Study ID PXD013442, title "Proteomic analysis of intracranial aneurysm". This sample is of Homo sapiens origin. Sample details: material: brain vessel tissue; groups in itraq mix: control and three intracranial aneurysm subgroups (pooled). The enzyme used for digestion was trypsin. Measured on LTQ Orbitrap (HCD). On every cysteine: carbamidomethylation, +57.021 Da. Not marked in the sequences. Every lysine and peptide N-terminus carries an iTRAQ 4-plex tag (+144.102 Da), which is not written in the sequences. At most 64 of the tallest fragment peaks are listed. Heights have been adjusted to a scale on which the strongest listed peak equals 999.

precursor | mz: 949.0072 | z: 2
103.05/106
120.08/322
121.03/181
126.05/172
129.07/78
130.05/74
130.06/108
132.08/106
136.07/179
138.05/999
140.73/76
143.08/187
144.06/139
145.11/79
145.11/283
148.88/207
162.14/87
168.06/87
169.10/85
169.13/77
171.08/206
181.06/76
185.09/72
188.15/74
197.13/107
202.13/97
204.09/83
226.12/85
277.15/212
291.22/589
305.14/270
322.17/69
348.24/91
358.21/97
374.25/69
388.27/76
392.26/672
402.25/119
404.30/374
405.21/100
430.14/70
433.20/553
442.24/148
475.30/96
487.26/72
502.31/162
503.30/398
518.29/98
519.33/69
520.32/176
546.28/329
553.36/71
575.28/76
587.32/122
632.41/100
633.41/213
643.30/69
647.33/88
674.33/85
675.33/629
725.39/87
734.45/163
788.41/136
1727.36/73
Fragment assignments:
y(1)	291.22
y(2)	392.26
y(3)	520.32
y(4)	633.41
y(5)	734.45
b(1)	305.14
b(2)	433.20
b(3)	546.28
b(4)	675.33
b(5)	788.41
y(2)-H2O	374.25
y(3)-H2O	502.31
y(3)-NH3	503.30
a(1)	277.15
a(2)	405.21
a(3)	518.29
a(4)	647.33
imm. F	120.08
Possible identities:
- CQLEINFNTLQTK: 99%
Modified residues: only the fixed ones
Share of listed intensity explained: 46%
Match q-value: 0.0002
Measured neutral mass: 1896.000 Da
Order taken from the database: N6-N8